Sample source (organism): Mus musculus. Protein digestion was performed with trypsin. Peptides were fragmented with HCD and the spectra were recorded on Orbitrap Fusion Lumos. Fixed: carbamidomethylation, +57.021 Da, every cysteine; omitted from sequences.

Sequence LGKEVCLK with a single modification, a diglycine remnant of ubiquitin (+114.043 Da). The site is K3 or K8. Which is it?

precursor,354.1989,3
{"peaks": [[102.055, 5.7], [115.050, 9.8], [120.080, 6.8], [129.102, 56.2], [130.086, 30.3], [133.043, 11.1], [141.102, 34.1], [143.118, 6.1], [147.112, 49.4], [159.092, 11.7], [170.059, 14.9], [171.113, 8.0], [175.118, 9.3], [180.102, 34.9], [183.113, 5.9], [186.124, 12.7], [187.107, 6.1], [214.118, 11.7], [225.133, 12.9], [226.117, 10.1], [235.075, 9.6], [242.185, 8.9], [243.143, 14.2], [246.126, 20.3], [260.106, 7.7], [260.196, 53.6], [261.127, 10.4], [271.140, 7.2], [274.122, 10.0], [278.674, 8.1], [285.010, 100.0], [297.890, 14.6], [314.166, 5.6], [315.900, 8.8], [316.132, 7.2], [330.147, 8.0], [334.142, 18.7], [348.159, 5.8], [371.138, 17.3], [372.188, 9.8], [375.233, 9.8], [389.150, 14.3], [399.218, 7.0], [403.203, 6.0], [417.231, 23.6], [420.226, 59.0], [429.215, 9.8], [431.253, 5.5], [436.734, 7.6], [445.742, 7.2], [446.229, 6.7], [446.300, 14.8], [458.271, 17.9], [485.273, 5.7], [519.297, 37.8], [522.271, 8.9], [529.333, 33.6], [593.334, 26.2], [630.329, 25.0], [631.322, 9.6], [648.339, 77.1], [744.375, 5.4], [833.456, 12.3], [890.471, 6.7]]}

Assigned site K3: LGK[GG]EVCLK. K3 fits y2 at 260.196, y3 at 420.226 and y5 at 648.339; the alternative, K8, fails to.

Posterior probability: 0.99
Peak identities: 102.055: imm(E), 129.102: y1-H2O, 130.086: y1-NH3, 133.043: imm(C(cam)), 143.118: a2, 147.112: y1, 171.113: b2, 242.185: y2-H2O, 260.196: y2, 371.138: EVC-H2O internal, 389.150: EVC internal, 403.203: y3-NH3, 420.226: y3, 436.734: y6-H2O++, 445.742: y6++, 519.297: y4, 630.329: y5-H2O, 648.339: y5, 890.471: y6